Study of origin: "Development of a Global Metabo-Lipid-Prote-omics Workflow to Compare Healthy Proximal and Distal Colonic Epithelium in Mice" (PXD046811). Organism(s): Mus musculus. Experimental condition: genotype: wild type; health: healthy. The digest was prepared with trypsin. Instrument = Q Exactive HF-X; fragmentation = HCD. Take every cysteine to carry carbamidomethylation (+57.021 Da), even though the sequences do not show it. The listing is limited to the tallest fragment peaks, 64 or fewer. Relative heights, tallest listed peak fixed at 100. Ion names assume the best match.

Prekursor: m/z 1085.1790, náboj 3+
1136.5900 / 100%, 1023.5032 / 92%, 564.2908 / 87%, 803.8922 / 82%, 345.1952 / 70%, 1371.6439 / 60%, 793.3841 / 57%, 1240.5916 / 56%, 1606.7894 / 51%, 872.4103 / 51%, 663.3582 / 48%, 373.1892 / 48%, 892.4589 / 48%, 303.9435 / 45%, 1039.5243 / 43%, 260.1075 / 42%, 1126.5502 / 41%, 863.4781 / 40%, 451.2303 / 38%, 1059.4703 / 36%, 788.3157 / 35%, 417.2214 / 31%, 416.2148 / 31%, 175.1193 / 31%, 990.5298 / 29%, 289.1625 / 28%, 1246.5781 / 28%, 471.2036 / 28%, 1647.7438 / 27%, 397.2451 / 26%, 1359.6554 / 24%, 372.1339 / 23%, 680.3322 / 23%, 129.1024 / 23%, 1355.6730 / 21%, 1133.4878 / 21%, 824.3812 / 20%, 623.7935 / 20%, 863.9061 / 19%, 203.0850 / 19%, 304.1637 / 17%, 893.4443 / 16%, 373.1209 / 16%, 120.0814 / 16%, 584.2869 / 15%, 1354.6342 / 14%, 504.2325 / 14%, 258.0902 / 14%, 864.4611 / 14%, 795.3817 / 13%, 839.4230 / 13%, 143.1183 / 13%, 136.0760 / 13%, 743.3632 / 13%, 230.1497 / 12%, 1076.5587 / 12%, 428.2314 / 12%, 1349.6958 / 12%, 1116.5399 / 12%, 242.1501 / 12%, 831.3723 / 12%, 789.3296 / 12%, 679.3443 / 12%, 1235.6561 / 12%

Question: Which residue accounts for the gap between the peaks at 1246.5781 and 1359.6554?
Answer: Subtraction gives 113.0773, which matches the residue mass of leucine or isoleucine (L/I) (113.0841).

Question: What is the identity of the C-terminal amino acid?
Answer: Arginine, symbol R.

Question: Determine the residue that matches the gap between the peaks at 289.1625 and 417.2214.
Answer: Between the peaks lies a gap of 128.0589, matching glutamine (Q), for which the residue mass is 128.0586.

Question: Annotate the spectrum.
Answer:
* 120.0814 = Imm-F
* 175.1193 = y1+
* 230.1497 = b2+
* 258.0902 = int(PC)
* 289.1625 = y2+
* 372.1339 = int(PCN)
* 373.1209 = int(PCD)
* 373.1892 = int(VIC)
* 416.2148 = b4+
* 417.2214 = y3+
* 471.2036 = int(PCNV)
* 564.2908 = y4+
* 584.2869 = int(PCNVI)
* 623.7935 = b11++
* 663.3582 = y5+
* 680.3322 = b12++
* 788.3157 = b7+
* 795.3817 = y13-NH3++
* 803.8922 = y13++
* 824.3812 = b15++
* 839.4230 = y14++
* 863.4781 = y7+
* 863.9061 = b16-H2O++
* 1023.5032 = y8+
* 1059.4703 = b19++
* 1133.4878 = b10+
* 1136.5900 = y9+
* 1235.6561 = y10+
* 1246.5781 = b11+
* 1349.6958 = y11+
* 1359.6554 = b12+
* 1606.7894 = y13+
* 1647.7438 = b15+

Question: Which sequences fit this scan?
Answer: TKGEPCDPTFILGCAPCNVICSIVFQNR - 99%